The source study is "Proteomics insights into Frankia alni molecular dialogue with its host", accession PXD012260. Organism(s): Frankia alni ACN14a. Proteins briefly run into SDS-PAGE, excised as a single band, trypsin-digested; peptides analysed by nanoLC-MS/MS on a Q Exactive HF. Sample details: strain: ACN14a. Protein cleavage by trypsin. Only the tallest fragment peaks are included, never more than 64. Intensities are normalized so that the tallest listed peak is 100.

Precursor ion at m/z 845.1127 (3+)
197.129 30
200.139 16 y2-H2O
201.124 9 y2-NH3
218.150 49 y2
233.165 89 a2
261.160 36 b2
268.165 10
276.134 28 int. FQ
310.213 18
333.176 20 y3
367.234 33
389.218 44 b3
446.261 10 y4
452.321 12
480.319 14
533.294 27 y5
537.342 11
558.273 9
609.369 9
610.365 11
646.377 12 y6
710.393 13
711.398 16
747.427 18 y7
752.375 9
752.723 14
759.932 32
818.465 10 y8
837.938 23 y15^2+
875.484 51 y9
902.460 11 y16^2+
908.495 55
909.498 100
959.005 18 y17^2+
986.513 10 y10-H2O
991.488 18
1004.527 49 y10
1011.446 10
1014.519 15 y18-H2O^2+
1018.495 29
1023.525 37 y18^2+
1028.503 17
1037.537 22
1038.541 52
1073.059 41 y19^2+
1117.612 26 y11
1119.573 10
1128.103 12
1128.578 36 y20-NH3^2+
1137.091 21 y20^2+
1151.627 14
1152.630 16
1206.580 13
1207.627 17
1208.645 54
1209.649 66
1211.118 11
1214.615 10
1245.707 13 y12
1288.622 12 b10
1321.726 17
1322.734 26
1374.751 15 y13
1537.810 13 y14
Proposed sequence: LFQVELEHYEKIEGATLSLDAK, probability 0.99
Modifications: none
Molecular formula: C115H181N27O37
Explained intensity: 48%
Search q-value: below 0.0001
From protein: Proteasome subunit beta (prcB, Q0RLT7)
Residues whose order the peaks leave open: L1-F2, A21-K22
Probable co-eluting peptide: GIPVLGIEPTPGPAAAAR [z=2] - 268.165 (b3), 367.234 (b4), 480.319 (b5), 537.342 (b6), 710.393 (y8), 908.495 (y10), 1037.537 (y11)